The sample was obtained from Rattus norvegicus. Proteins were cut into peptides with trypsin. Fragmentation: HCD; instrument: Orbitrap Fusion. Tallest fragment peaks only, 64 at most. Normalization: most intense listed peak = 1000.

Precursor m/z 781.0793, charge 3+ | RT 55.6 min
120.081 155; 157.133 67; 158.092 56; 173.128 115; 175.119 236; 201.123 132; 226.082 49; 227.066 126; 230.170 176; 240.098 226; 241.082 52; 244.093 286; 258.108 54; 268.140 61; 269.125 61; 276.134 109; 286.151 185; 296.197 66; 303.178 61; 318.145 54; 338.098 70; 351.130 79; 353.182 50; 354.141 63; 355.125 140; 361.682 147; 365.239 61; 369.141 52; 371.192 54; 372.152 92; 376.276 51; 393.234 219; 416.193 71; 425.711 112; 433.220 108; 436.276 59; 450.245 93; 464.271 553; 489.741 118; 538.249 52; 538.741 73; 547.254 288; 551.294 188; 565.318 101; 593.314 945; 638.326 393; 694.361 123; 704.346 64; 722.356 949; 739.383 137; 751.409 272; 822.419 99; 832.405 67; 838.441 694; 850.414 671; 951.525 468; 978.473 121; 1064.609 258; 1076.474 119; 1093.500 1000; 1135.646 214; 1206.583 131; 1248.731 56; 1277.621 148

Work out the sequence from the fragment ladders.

The 3+ precursor ion, m/z 781.0793, has neutral mass 2340.216 Da.

From the C-terminus, the y series, with water plus one proton (19.018) as its origin:
y1 175.119: +156.101 = R
y2 303.178: +128.059 = Q
y3 450.245: +147.067 = F
y4 551.294: +101.049 = T
y5 638.326: +87.032 = S
y6 751.409: +113.083 = L/I
y7 838.441: +87.032 = S
y8 951.525: +113.084 = L/I
y9 1064.609: +113.084 = L/I
y10 1135.646: +71.037 = A
y11 1248.731: +113.085 = L/I
Remaining mass between the last y ion and MH+: 1092.49 = a gap, not read here

The b ions, taken from the N-terminus, build up from a proton (1.007):
b1 393.234: +392.227 = Y with the terminal +229.16
b2 464.271: +71.037 = A
b3 593.314: +129.043 = E
b4 722.356: +129.042 = E
b5 850.414: +128.058 = Q
b6 978.473: +128.059 = Q
b7 1093.500: +115.027 = D
b8 1206.583: +113.083 = L/I
b9 1277.621: +71.038 = A

The peptide (tmt)-YAEEQQDLALLSISTFQR is the match, with a theoretical mass of 2340.216 Da. Note that the steps do not separate L from I.

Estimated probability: 0.99
Matched peaks:
175.119  y1
303.178  y2
450.245  y3
551.294  y4
638.326  y5
751.409  y6
838.441  y7
951.525  y8
1064.609  y9
1135.646  y10
1248.731  y11
393.234  b1
464.271  b2
593.314  b3
722.356  b4
850.414  b5
978.473  b6
1093.500  b7
1206.583  b8
1277.621  b9
158.092  y1-NH3
286.151  y2-NH3
433.220  y3-NH3
704.346  b4-H2O
832.405  b5-H2O
1076.474  b7-NH3
365.239  a1
436.276  a2
565.318  a3
694.361  a4
822.419  a5
173.128  int. LS-CO
201.123  int. LS
240.098  int. EQ-H2O
244.093  int. QD
258.108  int. EQ
276.134  int. FQ
372.152  int. QQD
120.081  imm F
230.170  cleaved tag